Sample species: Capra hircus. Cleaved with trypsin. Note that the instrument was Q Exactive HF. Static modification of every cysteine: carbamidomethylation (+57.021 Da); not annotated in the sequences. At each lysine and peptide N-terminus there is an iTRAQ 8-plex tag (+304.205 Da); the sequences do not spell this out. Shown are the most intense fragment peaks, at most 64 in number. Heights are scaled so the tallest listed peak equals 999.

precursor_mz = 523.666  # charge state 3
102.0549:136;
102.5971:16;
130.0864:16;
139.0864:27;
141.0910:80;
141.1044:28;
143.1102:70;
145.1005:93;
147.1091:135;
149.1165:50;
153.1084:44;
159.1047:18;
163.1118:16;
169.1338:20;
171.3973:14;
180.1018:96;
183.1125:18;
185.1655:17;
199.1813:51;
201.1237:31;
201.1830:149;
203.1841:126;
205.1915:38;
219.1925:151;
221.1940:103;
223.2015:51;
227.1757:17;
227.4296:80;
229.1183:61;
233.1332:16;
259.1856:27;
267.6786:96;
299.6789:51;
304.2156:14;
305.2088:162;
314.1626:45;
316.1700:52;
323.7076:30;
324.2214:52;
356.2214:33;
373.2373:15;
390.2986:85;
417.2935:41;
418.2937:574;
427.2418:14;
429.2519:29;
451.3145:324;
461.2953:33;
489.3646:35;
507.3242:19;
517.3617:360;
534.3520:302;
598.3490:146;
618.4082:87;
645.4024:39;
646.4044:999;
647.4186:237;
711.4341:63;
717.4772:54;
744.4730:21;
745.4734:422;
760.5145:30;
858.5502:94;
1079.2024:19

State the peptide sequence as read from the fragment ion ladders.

With m/z 523.666 and charge 3+, the precursor has a neutral mass of 1567.976 Da.

y ladder from the C-terminus, baseline water + proton = 19.018:
y1 451.3145: +432.2967 = K(+304.21)
y2 598.3490: +147.0345 = M(+15.99)
y3 711.4341: +113.0851 = L/I
Last y -> MH+ (whole peptide): 857.55 = an unread stretch

The b ladder begins at 1.007 (a proton) and is read from the N-terminus:
b1 418.2937: +417.2864 = L/I with the terminal +304.21
b2 517.3617: +99.0680 = V
b3 646.4044: +129.0427 = E
b4 745.4734: +99.0690 = V
b5 858.5502: +113.0768 = L/I
(MH+ - H2O) less the final b ion: 692.42 = an unread stretch

Answer: the peptide is IVEVLLM[Oxidation]K, with calculated mass 1567.983 Da. These steps cannot tell L from I.

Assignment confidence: 0.99
Peak assignments:
mz,ion
451.31,y1
598.35,y2
299.68,y2(2+)
711.43,y3
356.22,y3(2+)
418.29,b1
517.36,b2
646.40,b3
745.47,b4
858.55,b5
534.35,y2-CH4SO
267.68,y2-CH4SO(2+)
324.22,y3-CH4SO(2+)
760.51,y4-CH4SO
390.30,a1
489.36,a2
618.41,a3
717.48,a4
199.18,internal LL-CO
201.12,internal VE-CO
227.18,internal LL
229.12,internal VE
102.05,immonium E
305.21,intact tag